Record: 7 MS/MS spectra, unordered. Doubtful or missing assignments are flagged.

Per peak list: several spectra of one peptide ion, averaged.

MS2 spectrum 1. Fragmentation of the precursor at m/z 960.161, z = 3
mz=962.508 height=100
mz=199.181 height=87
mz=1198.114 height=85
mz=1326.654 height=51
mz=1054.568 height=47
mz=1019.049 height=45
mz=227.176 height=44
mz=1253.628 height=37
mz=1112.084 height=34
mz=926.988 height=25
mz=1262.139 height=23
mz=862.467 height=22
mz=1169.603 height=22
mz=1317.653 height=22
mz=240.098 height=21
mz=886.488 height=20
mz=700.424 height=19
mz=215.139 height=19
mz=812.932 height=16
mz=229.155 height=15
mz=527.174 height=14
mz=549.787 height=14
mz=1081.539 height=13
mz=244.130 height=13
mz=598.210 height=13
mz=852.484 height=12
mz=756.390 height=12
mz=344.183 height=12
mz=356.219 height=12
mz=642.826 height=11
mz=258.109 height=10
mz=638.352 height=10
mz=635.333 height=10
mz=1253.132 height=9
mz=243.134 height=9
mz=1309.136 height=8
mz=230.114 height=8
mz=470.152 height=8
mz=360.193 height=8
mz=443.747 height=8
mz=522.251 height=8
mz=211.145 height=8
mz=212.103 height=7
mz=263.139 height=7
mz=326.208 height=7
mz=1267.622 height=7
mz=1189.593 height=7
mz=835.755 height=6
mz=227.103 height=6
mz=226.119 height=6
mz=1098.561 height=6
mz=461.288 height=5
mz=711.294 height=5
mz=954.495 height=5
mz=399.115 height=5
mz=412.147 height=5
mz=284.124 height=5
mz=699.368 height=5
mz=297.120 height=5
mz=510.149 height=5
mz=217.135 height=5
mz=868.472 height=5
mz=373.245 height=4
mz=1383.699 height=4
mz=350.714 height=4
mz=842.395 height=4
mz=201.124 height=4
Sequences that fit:
* LIEQGDDAIAEVLNLWPDADRQQLR, 99%
Theoretical neutral mass: 2877.4621 Da
Intensity explained: 80%
Stretches of unproven order: P17-D18, A19-D20, R21-R25
Peak annotations: [(700.424, "y5"), (350.714, "y5 2+"), (886.488, "y7"), (443.747, "y7 2+"), (1098.561, "y9"), (549.787, "y9 2+"), (642.826, "y10 2+"), (699.368, "y11 2+"), (756.390, "y12 2+"), (812.932, "y13 2+"), (862.467, "y14 2+"), (926.988, "y15 2+"), (962.508, "y16 2+"), (1019.049, "y17 2+"), (1054.568, "y18 2+"), (1112.084, "y19 2+"), (1169.603, "y20 2+"), (1198.114, "y21 2+"), (1262.139, "y22 2+"), (1326.654, "y23 2+"), (227.176, "b2"), (356.219, "b3"), (842.395, "b8"), (868.472, "y7-H2O"), (1081.539, "y9-NH3"), (1267.622, "y10-NH3"), (1189.593, "y21-NH3 2+"), (1253.132, "y22-H2O 2+"), (1253.628, "y22-NH3 2+"), (1317.653, "y23-H2O 2+"), (199.181, "a2"), (954.495, "prec-NH3 3+"), (215.139, "int(IE-CO)"), (230.114, "int(EQ-CO)"), (240.098, "int(EQ-H2O)"), (243.134, "int(IE)"), (258.109, "int(EQ)"), (284.124, "int(PDA)")]

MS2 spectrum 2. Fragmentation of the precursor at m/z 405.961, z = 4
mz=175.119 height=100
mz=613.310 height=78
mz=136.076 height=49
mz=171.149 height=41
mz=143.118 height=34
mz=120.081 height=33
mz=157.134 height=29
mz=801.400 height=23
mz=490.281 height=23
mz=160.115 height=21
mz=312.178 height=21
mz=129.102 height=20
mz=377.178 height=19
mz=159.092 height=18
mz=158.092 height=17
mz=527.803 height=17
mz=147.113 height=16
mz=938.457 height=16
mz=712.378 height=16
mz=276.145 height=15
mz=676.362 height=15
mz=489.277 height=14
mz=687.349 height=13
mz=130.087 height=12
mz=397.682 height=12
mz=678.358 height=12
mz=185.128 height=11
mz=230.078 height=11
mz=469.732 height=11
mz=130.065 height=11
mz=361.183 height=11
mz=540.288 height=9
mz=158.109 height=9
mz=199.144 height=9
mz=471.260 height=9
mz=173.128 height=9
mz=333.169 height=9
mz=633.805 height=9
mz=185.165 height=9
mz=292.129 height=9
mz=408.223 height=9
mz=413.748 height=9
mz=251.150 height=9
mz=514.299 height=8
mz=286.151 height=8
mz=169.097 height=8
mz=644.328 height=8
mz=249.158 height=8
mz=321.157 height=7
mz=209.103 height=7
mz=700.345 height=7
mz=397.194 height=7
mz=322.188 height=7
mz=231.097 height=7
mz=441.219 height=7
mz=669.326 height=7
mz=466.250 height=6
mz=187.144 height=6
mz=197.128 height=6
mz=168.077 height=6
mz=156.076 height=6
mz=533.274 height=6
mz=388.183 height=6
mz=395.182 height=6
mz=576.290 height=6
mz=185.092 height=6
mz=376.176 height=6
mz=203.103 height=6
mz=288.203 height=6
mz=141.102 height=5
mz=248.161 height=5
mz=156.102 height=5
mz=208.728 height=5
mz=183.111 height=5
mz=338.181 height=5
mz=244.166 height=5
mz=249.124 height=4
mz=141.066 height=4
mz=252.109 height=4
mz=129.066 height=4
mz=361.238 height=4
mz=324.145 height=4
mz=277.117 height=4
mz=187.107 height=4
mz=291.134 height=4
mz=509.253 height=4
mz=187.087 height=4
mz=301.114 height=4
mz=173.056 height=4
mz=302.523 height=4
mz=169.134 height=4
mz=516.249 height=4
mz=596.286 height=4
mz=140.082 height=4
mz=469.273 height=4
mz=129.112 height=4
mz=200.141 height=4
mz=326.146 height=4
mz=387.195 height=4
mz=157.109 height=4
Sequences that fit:
* LAVAN[+0.9840]NVHNFVEHR, 85%
* LAVANN[+0.9840]VHNFVEHR, 15%
Theoretical neutral mass: 1619.8168 Da
Intensity explained: 29%
Stretches of unproven order: L1-A2, N6-V7
Peak annotations, assuming the first: [(175.119, "y1"), (312.178, "y2"), (441.219, "y3"), (540.288, "y4"), (687.349, "y5"), (801.400, "y6"), (938.457, "y7"), (469.732, "y7 2+"), (576.290, "y9 2+"), (633.805, "y10 2+"), (669.326, "y11 2+"), (185.128, "b2"), (157.109, "y1-H2O"), (158.092, "y1-NH3"), (157.134, "a2"), (301.114, "int(AN[+0.9840]N)"), (361.183, "int(NFV)"), (120.081, "imm(F)"), (129.112, "imm(R)")]

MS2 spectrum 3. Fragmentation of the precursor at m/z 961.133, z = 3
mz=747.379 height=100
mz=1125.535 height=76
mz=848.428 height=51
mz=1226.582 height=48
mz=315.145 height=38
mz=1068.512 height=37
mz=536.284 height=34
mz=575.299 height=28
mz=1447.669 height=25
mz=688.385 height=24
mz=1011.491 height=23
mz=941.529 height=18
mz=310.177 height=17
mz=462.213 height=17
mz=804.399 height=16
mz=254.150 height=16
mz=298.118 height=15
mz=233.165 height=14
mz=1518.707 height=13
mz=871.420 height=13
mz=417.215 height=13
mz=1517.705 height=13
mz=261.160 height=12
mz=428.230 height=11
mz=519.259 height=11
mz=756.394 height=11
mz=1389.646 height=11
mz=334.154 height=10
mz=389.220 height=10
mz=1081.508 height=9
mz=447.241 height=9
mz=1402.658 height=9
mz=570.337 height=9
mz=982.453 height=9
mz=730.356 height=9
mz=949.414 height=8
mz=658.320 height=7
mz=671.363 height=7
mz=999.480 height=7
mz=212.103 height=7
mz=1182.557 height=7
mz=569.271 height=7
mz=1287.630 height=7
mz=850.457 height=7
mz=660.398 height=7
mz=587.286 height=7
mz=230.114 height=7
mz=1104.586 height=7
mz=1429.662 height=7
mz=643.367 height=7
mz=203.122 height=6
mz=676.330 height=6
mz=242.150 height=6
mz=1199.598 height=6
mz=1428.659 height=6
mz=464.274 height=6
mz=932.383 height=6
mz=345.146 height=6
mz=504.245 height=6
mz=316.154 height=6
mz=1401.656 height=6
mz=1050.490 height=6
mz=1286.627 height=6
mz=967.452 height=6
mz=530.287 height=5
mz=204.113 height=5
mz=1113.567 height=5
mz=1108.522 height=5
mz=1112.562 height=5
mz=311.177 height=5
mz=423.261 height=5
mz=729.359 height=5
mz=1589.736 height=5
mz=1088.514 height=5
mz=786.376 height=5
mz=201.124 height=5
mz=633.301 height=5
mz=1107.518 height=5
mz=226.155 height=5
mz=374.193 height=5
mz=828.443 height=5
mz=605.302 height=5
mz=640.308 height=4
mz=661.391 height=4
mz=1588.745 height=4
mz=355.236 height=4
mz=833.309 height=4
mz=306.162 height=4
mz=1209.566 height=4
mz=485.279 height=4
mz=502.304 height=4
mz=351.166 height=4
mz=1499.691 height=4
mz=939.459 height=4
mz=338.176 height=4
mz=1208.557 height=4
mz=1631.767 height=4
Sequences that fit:
* LFWQ[+0.9840]LPGVYSTAAGYTGGYTPNPTYR, 99%
Theoretical neutral mass: 2880.3759 Da
Intensity explained: 52%
Stretches of unproven order: L1-F2, Q4-T11, A13-G14, P21-N22, P23-R26
Peak annotations: [(536.284, "y4"), (747.379, "y6"), (374.193, "y6 2+"), (848.428, "y7"), (1011.491, "y8"), (1068.512, "y9"), (1125.535, "y10"), (1226.582, "y11"), (1389.646, "y12"), (1517.705, "y14"), (1588.745, "y15"), (261.160, "b2"), (447.241, "b3"), (519.259, "y4-NH3"), (633.301, "y5-NH3"), (730.356, "y6-NH3"), (1107.518, "y10-H2O"), (1209.566, "y11-NH3"), (1428.659, "y13-H2O"), (1499.691, "y14-H2O"), (671.363, "b5-H2O"), (233.165, "a2"), (212.103, "int(PN)"), (254.150, "int(PGV)"), (306.162, "int(FW-CO)"), (334.154, "int(FW)"), (417.215, "int(PGVY)"), (504.245, "int(PGVYS)"), (605.302, "int(PGVYST)"), (1108.522, "y10-H2O 13C"), (1429.662, "y13-H2O 13C"), (1518.707, "y14 13C"), (1589.736, "y15 13C")]

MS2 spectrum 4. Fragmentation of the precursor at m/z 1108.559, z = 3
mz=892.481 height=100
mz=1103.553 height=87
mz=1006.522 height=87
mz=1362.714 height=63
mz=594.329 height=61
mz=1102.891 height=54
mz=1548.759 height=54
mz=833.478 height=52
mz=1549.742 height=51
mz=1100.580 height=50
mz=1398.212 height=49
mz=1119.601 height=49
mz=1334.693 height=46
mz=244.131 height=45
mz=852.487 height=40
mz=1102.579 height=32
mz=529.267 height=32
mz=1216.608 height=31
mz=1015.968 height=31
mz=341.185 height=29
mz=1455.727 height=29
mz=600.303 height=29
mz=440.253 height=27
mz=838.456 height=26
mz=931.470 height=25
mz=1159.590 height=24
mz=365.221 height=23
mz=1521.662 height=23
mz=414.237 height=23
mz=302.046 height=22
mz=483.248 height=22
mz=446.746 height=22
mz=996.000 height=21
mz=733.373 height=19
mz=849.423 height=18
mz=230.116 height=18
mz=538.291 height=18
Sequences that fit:
* KVADDAPLMERVEYMLQSQINPQLAGHGGR, 90%
Theoretical neutral mass: 3322.6551 Da
Intensity explained: 54%
Stretches of unproven order: K1-V2, A3-D4, P7-L16, S18-Q19, P22-A25, G26-R30
Peak annotations: [(483.248, "y5"), (892.481, "y9"), (446.746, "y9 2+"), (1006.522, "y10"), (1119.601, "y11"), (1334.693, "y13"), (1362.714, "y24 2+"), (1398.212, "y25 2+"), (1455.727, "y26 2+"), (1548.759, "y28 2+"), (414.237, "b4"), (529.267, "b5"), (600.303, "b6"), (931.470, "b16 2+"), (1159.590, "b20 2+"), (1216.608, "b21 2+"), (1102.579, "prec-H2O 3+"), (1102.891, "prec-NH3 3+")]

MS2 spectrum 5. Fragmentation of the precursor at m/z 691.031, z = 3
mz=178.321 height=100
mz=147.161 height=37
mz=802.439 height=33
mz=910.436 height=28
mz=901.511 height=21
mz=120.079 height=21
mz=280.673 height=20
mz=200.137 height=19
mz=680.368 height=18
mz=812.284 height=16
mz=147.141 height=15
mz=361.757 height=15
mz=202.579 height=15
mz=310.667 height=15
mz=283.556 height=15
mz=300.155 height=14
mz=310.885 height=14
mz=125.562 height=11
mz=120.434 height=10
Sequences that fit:
* KVVNVDFVM[+15.9949]LTEYAADIK, 60%
Peak annotations: [(680.368, "y6"), (910.436, "y8"), (802.439, "b7"), (901.511, "b8"), (300.155, "int(ADI)"), (120.079, "imm(F)")]

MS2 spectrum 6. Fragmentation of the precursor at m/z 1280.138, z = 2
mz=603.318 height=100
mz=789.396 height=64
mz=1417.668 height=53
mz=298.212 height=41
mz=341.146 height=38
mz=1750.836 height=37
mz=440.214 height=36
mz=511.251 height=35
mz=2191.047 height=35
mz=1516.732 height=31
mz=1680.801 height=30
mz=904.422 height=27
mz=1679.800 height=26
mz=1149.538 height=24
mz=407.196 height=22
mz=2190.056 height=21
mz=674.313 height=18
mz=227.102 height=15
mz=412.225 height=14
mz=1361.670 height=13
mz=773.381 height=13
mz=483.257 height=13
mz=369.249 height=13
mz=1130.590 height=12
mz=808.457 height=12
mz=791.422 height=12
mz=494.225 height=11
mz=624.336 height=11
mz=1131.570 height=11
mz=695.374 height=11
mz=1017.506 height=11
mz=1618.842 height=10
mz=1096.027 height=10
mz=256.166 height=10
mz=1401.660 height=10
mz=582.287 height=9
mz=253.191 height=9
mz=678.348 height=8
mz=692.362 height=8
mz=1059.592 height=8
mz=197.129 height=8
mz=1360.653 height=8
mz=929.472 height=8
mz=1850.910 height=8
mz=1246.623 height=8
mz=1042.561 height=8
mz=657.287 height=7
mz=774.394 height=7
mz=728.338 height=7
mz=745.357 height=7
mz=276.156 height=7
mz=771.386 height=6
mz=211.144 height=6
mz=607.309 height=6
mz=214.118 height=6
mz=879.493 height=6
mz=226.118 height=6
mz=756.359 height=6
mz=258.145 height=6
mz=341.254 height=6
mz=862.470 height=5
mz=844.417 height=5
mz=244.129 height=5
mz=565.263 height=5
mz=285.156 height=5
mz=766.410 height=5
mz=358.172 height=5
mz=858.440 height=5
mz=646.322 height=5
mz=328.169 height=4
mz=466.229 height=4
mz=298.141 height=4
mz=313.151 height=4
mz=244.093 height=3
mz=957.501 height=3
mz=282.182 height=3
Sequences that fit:
* LAIAPEN[+0.9840]VAYVGDDLIDWPVMEK, 99%
Theoretical neutral mass: 2558.2614 Da
Intensity explained: 53%
Stretches of unproven order: L1-I3, P5-V8, P19-V20, E22-K23
Peak annotations: [(276.156, "y2"), (407.196, "y3"), (603.318, "y5"), (789.396, "y6"), (904.422, "y7"), (1017.506, "y8"), (1130.590, "y9"), (1360.653, "y11"), (1417.668, "y12"), (1516.732, "y13"), (1679.800, "y14"), (1750.836, "y15"), (1096.027, "y19 2+"), (298.212, "b3"), (369.249, "b4"), (258.145, "y2-H2O"), (771.386, "y6-H2O"), (692.362, "b7-H2O"), (791.422, "b8-H2O"), (862.470, "b9-H2O"), (341.254, "a4"), (197.129, "int(PV)"), (227.102, "int(PE)"), (256.166, "int(AIA)"), (282.182, "int(IAP)"), (298.141, "int(APE)"), (328.169, "int(PVM)"), (1680.801, "y14 13C")]

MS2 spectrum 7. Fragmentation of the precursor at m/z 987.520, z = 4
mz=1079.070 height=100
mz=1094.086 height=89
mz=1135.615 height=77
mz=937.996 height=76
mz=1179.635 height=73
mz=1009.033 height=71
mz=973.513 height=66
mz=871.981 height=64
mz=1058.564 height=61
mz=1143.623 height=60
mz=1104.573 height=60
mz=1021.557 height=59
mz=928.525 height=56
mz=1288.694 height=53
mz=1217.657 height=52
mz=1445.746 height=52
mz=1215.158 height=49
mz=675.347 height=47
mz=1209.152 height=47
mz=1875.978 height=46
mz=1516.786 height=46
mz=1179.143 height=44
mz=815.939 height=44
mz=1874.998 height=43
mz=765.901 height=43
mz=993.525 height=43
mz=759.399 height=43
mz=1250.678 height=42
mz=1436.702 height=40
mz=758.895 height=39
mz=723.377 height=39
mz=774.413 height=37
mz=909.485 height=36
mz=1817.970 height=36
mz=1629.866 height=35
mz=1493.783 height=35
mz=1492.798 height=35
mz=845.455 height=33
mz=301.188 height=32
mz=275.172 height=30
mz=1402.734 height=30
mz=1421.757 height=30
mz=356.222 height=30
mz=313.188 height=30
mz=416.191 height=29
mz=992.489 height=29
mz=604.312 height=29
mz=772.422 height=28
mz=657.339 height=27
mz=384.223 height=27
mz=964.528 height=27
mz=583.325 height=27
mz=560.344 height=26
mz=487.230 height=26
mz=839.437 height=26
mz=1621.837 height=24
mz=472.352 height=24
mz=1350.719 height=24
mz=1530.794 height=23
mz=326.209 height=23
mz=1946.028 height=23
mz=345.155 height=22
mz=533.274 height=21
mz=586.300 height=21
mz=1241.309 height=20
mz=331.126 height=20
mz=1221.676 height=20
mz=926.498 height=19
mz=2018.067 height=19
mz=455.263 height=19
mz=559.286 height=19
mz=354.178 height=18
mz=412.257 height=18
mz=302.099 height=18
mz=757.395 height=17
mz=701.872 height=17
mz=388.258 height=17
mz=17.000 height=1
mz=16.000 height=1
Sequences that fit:
* LITNDPEHALLANQFIDGEIILAGSEMLRPDTALAGK, 99%
Theoretical neutral mass: 3946.0510 Da
Intensity explained: 41%
Stretches of unproven order: L1-L10, G18-I20, G24-L28, P30-D31, T32-A33, A35-K37
Peak annotations: [(275.172, "y3"), (388.258, "y4"), (560.344, "y6"), (772.422, "y8"), (928.525, "y9"), (1445.746, "y14"), (723.377, "y14 2+"), (1516.786, "y15"), (758.895, "y15 2+"), (1629.866, "y16"), (871.981, "y17 2+"), (1021.557, "y20 2+"), (1079.070, "y21 2+"), (1135.615, "y22 2+"), (1209.152, "y23 2+"), (1104.573, "b10"), (1217.657, "b11"), (1288.694, "b12"), (1402.734, "b13"), (701.872, "b13 2+"), (1530.794, "b14"), (765.901, "b14 2+"), (839.437, "b15 2+"), (302.099, "int(DGE)"), (313.188, "int(ALAG)"), (331.126, "int(TND)"), (356.222, "int(EII)"), (412.257, "int(LLAN)"), (759.399, "y15 2+ 13C")]

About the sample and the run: This sample is of Escherichia coli origin. The data were collected using HCD fragmentation.